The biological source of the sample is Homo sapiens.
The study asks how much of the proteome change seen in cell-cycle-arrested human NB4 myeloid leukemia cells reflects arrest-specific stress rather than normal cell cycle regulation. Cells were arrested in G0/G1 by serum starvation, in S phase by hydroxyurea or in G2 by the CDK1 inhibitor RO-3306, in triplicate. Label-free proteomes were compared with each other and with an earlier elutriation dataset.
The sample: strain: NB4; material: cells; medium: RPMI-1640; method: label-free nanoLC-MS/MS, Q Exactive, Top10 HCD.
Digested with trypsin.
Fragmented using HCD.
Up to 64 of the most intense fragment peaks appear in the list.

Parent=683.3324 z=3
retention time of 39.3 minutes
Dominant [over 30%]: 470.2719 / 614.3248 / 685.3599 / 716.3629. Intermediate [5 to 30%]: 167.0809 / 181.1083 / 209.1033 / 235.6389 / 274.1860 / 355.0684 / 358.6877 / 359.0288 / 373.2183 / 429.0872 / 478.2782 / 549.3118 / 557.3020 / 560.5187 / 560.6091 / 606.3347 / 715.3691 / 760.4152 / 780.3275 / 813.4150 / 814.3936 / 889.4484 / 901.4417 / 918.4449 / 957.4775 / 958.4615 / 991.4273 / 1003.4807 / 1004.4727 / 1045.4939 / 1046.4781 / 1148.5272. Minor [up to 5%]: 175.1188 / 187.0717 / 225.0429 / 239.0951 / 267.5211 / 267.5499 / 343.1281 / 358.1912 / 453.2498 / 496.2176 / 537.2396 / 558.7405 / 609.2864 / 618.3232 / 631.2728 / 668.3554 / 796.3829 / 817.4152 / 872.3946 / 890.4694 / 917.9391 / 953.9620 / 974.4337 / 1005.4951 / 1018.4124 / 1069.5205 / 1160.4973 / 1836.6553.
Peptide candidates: {"GLVHAAGPGQ(deam)DSGSQAGSPPTR": "weak, 50%", "GLVHAAGPGQDSGSQ(deam)AGSPPTR": "weak, 50%"}
These differ only in where the modification sits.
Neutral mass: 2046.975 Da
Peak assignments (first sequence): [(175.12, "y1"), (181.11, "internal HA-CO"), (187.07, "internal GQ(deam)"), (209.10, "internal HA"), (235.64, "y4(2+)"), (373.22, "y3"), (453.25, "y4-NH3"), (470.27, "y4"), (478.28, "b5"), (549.31, "b6"), (557.30, "y5"), (606.33, "b7"), (609.29, "b14-H2O(2+)"), (614.32, "y6"), (685.36, "y7"), (760.42, "b9"), (796.38, "y8-NH3"), (813.42, "y8"), (889.45, "b10"), (957.48, "y10"), (1004.47, "b11"), (1148.53, "b13")]